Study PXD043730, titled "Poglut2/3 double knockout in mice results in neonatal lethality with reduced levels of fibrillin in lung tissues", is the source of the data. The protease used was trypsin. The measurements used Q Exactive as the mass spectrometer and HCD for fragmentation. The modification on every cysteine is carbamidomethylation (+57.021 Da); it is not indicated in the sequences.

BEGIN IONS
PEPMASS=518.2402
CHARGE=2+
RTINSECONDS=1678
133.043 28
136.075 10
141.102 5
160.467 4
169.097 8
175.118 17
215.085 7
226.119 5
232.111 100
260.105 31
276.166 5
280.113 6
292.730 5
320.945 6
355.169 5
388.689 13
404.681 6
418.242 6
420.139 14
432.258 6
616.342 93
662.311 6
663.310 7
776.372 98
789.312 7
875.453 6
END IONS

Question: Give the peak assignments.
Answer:
y1+	175.12
y4+	432.26
y6+	616.34
y7+	776.37
y7++	388.69
y8+	875.45
b2+	260.11
b3+	420.14
a1+	133.04
a2+	232.11

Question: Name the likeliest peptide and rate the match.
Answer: CVCPSSGLR (confident, 99%)

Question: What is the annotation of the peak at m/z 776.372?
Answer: Ion y7+ is the peak at m/z 776.372: the last 7 residues (CPSSGLR), charge 1+.

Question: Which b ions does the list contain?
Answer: b2 and b3.